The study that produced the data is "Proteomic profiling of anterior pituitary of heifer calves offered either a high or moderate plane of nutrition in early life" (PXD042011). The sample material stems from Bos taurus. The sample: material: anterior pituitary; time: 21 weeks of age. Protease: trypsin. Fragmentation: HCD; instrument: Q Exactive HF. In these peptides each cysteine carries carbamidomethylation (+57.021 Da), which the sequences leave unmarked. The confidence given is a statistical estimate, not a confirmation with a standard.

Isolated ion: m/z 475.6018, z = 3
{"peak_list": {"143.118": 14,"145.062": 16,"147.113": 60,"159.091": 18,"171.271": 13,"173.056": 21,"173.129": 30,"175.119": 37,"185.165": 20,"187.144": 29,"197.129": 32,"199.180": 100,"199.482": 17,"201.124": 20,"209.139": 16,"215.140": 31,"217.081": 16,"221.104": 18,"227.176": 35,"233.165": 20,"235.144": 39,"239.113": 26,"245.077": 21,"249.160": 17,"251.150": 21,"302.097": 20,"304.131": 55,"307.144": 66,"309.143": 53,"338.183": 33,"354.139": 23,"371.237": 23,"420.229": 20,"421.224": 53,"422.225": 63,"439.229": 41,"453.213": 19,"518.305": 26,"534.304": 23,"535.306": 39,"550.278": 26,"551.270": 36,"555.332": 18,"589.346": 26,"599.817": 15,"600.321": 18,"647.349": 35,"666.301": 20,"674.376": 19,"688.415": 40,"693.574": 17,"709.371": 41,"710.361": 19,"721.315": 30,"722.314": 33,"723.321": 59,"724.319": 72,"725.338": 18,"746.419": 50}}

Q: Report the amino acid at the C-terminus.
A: Arginine, i.e. R.

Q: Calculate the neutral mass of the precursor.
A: A neutral mass of 1423.784 Da follows from (m/z − 1.00728) × 3.

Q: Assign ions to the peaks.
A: 175.119 is y1 | 371.237 is y3 | 518.305 is y4 | 647.349 is y5 | 746.419 is y6 | 550.278 is y9^2 | 599.817 is y10^2 | 227.176 is b2 | 199.180 is a2 | 600.321 is y10^2 isotope

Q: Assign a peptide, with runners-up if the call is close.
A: IIVSEHVEFPVR
Confidence: 99%

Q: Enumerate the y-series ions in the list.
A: y1, y3, y4, y5, y6, y9 and y10.

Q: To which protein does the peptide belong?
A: Importin 8 (IPO8, E1B8Q9), residues 42 to 53.

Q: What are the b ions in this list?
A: b2.